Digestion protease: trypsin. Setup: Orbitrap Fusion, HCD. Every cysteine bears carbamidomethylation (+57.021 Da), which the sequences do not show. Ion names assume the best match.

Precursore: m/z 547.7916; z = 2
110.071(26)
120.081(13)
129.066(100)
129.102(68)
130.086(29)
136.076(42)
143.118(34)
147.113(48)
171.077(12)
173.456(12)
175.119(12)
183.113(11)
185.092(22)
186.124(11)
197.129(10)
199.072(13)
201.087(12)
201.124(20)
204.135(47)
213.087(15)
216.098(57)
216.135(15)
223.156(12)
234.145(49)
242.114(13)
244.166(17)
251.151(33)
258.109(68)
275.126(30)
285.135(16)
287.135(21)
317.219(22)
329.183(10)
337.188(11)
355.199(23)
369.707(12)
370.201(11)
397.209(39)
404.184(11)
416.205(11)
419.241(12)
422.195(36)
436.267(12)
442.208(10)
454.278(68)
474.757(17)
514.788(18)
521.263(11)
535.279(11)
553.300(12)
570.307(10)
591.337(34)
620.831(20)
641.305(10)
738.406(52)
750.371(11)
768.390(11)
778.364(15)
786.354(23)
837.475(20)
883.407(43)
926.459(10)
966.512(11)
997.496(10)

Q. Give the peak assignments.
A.
mz,ion
147.113,y1 +K
204.135,y2 +G
317.219,y3 +L
454.278,y4 +H
591.337,y5 +H
738.406,y6 +F
369.707,y6++
837.475,y7 +V
419.241,y7++
966.512,y8 +E
129.066,b2 +GA
258.109,b3 +E
641.305,b6 +VFH
778.364,b7 +H
129.102,y1-H2O
130.086,y1-NH3
186.124,y2-H2O
436.267,y4-H2O
474.757,y8-H2O++
750.371,a7
422.195,int. FHH
521.263,int. VFHH
535.279,int. FHHL
110.071,immonium H
120.081,immonium F

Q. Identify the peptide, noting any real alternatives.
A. GAEVFHHLGK - firm

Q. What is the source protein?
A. Enolase (eno, Q8RI55), residues 182 to 191.